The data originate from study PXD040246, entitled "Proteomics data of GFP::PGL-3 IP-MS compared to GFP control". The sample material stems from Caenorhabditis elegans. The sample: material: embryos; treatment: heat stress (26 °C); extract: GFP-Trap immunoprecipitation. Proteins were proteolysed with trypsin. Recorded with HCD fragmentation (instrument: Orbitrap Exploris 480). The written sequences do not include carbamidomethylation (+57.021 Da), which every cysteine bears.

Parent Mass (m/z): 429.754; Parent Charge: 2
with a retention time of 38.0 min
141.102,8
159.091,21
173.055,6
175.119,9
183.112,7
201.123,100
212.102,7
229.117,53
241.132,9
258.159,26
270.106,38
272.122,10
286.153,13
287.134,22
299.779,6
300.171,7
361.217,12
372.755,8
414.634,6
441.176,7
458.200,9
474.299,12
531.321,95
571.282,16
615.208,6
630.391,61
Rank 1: DLVGLSVR
ID confidence: high, 98%
Alternative assignments: n/a
Mods: none | Formula: C37H67N11O12 | Theoretical neutral mass: 857.4971 Da | Bonds covered: 5 of 7 | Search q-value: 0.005 | Order not fixed by the main ion series: D1-L2, S6-V7
Fragment matches: 175.119 = y1, 201.123 = a2, 229.117 = b2, 361.217 = y3, 474.299 = y4, 531.321 = y5, 630.391 = y6